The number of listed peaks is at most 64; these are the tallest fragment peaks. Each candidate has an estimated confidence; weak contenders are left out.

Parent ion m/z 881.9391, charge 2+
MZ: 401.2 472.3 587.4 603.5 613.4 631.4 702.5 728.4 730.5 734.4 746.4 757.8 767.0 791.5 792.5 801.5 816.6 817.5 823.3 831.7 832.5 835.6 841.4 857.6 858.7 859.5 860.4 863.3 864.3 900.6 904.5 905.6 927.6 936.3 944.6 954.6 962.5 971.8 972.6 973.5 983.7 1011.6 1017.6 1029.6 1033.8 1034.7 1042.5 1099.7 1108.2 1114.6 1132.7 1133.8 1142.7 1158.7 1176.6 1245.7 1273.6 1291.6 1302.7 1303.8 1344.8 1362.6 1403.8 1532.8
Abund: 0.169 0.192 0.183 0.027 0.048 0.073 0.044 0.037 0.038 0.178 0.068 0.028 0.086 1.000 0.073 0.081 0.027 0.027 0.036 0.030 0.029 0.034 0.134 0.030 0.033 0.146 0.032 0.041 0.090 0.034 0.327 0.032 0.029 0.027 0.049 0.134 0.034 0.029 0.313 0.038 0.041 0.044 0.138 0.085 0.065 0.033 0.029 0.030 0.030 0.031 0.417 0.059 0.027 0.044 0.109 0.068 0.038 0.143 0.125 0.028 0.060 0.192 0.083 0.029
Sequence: VMETGIDLLGFDAPER
Assignment confidence: 99%
Modifications: none | Chemical formula: C77H123N19O26S | Monoisotopic mass: 1761.8607 Da | Precursor error: +1.7 ppm | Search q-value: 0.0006
Peak assignments:
mz,ion
401.2,y3
472.3,y4
587.4,y5
603.5,a6
613.4,b6-H2O
631.4,b6
702.5,y13++
728.4,b7-H2O
734.4,y6
746.4,b7
767.0,y14++
791.5,y7
792.5,y7 M+1
841.4,b8-H2O
859.5,b8
860.4,b8 M+1
904.5,y8
905.6,y8 M+1
944.6,a9
954.6,b9-H2O
972.6,b9
973.5,b9 M+1
1011.6,b10-H2O
1017.6,y9
1029.6,b10
1114.6,y10-H2O
1132.7,y10
1133.8,y10 M+1
1158.7,b11-H2O
1176.6,b11
1245.7,y11
1273.6,b12-H2O
1291.6,b12
1302.7,y12
1303.8,y12 M+1
1344.8,b13-H2O
1362.6,b13
1403.8,y13
1532.8,y14

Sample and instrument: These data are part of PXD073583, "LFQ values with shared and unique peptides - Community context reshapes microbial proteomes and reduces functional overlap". Synthetic consortia of gut-derived bacteria were grown as single cultures, pairwise cultures and four-member communities in YCFA medium with wheat straw fiber or fructose as the carbon source. Proteomes of cell pellets and supernatants were profiled to test how community partners, versus carbon source, shape each species' protein abundance and functional overlap. Conditions of this sample: medium: YCFA medium. Peptides were generated by digestion with trypsin. Tandem mass spectra were obtained by CID. MS2 resolution: low (0.5 m/z tolerance).